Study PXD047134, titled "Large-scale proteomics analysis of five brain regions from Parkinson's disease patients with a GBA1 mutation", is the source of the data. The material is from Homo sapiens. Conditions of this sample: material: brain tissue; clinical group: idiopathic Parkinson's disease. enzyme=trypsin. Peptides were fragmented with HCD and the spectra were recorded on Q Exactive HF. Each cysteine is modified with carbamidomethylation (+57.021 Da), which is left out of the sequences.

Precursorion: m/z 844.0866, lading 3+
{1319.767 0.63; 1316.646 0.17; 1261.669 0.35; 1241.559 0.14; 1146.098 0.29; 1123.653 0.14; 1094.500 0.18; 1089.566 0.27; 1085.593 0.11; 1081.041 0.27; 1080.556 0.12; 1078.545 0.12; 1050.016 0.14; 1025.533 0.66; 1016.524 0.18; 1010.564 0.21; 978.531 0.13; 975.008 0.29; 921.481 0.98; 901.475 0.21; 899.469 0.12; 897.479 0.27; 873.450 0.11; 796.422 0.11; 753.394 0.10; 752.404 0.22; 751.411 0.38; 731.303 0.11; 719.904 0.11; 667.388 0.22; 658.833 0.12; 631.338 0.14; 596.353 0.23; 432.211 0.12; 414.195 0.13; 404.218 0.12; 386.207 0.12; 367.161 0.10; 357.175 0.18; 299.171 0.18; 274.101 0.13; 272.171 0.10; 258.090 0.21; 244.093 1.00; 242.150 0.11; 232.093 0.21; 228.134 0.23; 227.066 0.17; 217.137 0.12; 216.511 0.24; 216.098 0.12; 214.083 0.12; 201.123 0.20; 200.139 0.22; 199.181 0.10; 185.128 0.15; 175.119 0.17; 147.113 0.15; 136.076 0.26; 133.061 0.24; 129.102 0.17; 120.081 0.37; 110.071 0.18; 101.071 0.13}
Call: SGSLSPCPPGDTLPWNLPLHEQK (high)
Mods: only the fixed ones
Elemental formula: C112H172N30O35S
Backbone bonds with an ion: 8 of 22
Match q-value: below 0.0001
Taxon: Homo sapiens
Measured neutral mass: 2529.238 Da
Labelled peaks: {"y1": 147.11, "y3": 404.22, "y6": 751.41, "y8": 978.53, "y10": 1261.67, "y10^2+": 631.34, "y16^2+": 921.48, "y18^2+": 1050.02, "b3": 232.09, "b5": 432.21, "y1-H2O": 129.10, "y3-H2O": 386.21, "b3-H2O": 214.08, "b5-H2O": 414.20, "int. GDT": 274.10, "int. PPGD": 367.16, "imm Q": 101.07, "imm H": 110.07}